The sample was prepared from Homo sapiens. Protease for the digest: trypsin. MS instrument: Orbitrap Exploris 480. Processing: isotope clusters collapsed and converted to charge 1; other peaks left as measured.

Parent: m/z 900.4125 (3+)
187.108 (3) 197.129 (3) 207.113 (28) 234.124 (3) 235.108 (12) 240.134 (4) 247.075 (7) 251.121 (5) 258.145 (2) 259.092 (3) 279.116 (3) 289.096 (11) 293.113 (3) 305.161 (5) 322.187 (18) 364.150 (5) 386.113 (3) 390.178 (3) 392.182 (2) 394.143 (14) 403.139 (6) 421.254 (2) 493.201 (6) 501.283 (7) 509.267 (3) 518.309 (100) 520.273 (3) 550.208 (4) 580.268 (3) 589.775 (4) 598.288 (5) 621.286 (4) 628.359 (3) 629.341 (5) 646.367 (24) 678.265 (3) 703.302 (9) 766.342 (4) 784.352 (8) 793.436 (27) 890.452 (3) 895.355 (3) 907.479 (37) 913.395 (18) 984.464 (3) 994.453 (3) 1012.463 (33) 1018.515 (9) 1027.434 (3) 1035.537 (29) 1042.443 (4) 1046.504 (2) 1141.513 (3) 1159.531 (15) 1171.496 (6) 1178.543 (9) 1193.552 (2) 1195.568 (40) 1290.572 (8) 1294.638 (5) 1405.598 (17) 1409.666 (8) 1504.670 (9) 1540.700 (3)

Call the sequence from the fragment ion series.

Precursor at m/z 900.4125 and 3+, hence neutral mass 2698.216 Da.

For the y series, read from the C-terminus and start from water plus a proton (19.018):
y2 322.187: +303.169 = a gap consistent with F + R
y3 421.254: +99.067 = V
y4 518.309: +97.055 = P
y5 646.367: +128.058 = Q
y6 793.436: +147.069 = F
y7 907.479: +114.043 = N
y8 1035.537: +128.058 = Q
y9 1195.568: +160.031 = C(+57.02)
y10 1294.638: +99.070 = V
y11 1409.666: +115.028 = D
y12 1540.700: +131.034 = M
Difference between MH+ and the last y ion: 1158.52 = residues left unassigned

Beginning at a proton (1.007), read the b ions from the N-terminus:
b2 235.108: +234.101 = a gap consistent with A + Y, or F + S, or H + P
b3 364.150: +129.042 = E
b5 621.286: +257.136 = a gap consistent with A + W, or E + K, or R + T
b6 784.352: +163.066 = Y
b7 913.395: +129.043 = E
b8 1012.463: +99.068 = V
b9 1159.531: +147.068 = F
b10 1290.572: +131.041 = M
b11 1405.598: +115.026 = D
b12 1504.670: +99.072 = V

So far the sequence reads [234.101]E[257.136]YEVFMDVC(cam)QNFQPV[303.169], with masses in place of the unread parts.

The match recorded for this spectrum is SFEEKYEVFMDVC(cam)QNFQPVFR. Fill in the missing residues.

234.101 Da is SF, whose residues add up to 234.100.
257.136 Da is EK, whose residues add up to 257.138.
303.169 Da is FR, whose residues add up to 303.170.
The whole peptide comes to 2698.220 Da, against 2698.216 measured.

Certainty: 0.99
What each peak is: 197.129 (internal PV) | 207.113 (a2) | 235.108 (b2) | 240.134 (internal EK-H2O) | 247.075 (internal MD) | 251.121 (internal FM-CO) | 258.145 (internal EK) | 259.092 (internal EE) | 279.116 (internal FM) | 289.096 (internal C(cam)Q) | 293.113 (internal YE) | 305.161 (y2-NH3) | 322.187 (y2) | 364.150 (b3) | 390.178 (internal QNF) | 392.182 (internal YEV) | 394.143 (internal FMD) | 403.139 (internal C(cam)QN) | 421.254 (y3) | 501.283 (y4-NH3) | 518.309 (y4) | 520.273 (internal KYEV) | 550.208 (internal C(cam)QNF) | 580.268 (b9++) | 589.775 (y9-NH3++) | 598.288 (y9++) | 621.286 (b5) | 629.341 (y5-NH3) | 646.367 (y5) | 703.302 (b11++) | 766.342 (b6-H2O) | 784.352 (b6) | 793.436 (y6) | 890.452 (y7-NH3) | 907.479 (y7) | 913.395 (b7) | 984.464 (a8) | 994.453 (b8-H2O) | 1012.463 (b8) | 1018.515 (y8-NH3) | 1027.434 (b16++) | 1035.537 (y8) | 1141.513 (b9-H2O) | 1159.531 (b9) | 1178.543 (y9-NH3) | 1195.568 (y9) | 1290.572 (b10) | 1294.638 (y10) | 1405.598 (b11) | 1409.666 (y11) | 1504.670 (b12) | 1540.700 (y12)